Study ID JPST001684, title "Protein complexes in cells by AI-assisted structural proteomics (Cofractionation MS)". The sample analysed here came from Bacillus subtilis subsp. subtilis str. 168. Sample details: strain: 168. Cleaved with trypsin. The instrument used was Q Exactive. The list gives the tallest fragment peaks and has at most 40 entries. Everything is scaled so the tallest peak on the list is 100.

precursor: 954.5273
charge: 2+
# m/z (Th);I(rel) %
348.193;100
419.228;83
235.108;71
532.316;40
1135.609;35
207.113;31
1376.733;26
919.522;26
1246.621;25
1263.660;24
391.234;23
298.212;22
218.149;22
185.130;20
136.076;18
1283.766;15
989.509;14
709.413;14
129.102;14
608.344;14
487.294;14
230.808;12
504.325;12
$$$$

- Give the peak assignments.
  129.102: y(1)-H2O
136.076: imm Y
185.130: LA internal
207.113: a(2)
218.149: y(2)
235.108: b(2)
298.212: LAL internal
348.193: b(3)
391.234: a(4)
419.228: b(4)
532.316: b(5)
608.344: y(6)
919.522: y(9)
1135.609: y(11)
1246.621: y(12)-NH3
1263.660: y(12)
1376.733: y(13)

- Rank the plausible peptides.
  * AYLALLQESPLTGYAVAK [99%]

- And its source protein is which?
  Uncharacterized protein YrhO (yrhO, O05405), residues 21 to 38.